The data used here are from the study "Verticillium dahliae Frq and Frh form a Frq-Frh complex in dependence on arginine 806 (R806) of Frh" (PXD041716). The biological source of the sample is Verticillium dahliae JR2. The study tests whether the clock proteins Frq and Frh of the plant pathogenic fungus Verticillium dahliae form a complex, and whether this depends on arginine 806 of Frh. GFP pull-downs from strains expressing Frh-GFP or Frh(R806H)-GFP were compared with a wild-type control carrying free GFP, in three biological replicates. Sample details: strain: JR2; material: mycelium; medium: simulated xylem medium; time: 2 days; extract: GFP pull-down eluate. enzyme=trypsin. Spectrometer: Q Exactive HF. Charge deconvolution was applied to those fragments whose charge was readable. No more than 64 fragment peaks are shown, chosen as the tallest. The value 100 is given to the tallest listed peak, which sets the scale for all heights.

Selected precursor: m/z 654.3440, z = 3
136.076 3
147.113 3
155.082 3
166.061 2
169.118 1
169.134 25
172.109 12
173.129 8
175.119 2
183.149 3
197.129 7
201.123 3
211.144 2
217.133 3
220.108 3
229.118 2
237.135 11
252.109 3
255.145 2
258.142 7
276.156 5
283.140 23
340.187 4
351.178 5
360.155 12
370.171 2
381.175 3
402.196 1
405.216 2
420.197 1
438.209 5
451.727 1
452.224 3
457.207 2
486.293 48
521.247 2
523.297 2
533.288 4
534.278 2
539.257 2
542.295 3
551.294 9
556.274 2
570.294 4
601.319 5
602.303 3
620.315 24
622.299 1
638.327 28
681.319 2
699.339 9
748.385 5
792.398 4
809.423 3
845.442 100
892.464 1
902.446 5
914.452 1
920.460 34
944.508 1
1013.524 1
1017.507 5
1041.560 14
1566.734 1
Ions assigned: 147.113 [y1 +K] | 276.156 [y2 +E] | 486.293 [y4 +PI] | 601.319 [y5 +D] | 748.385 [y6 +F] | 845.442 [y7 +P] | 944.508 [y8 +V] | 1041.560 [y9 +P] | 237.135 [b2 +VH] | 351.178 [b3 +N] | 438.209 [b4 +S] | 551.294 [b5 +L] | 638.327 [b6 +S] | 792.398 [b8 +PG] | 920.460 [b9 +Q] | 1017.507 [b10 +P] | 258.142 [y2-H2O] | 420.197 [b4-H2O] | 533.288 [b5-H2O] | 620.315 [b6-H2O] | 902.446 [b9-H2O] | 451.727 [b9-H2O^2+] | 452.224 [b9-NH3^2+] | 523.297 [a5] | 892.464 [a9] | 155.082 [internal PG] | 169.134 [internal PV-CO] | 173.129 [internal SL-CO] | 183.149 [internal PI-CO] | 197.129 [internal PV] | 201.123 [internal SL] | 211.144 [internal PI] | 252.109 [internal HN] | 283.140 [internal PGQ] | 340.187 [internal PIE] | 360.155 [internal PFD] | 370.171 [internal SPGQ] | 402.196 [internal NSLS] | 457.207 [internal PFDP] | 556.274 [internal PVPFD] | 570.294 [internal PFDPI] | 699.339 [internal PFDPIE]
Best match: VHNSLSPGQPVPFDPIEK
Confidence in the match: 0.99
Modifications: none; Molecular formula: C89H137N23O27; Matched intensity: 88%; Species: Verticillium dahliae; Order taken from the database: V1-H2, P7-G8, P15-I16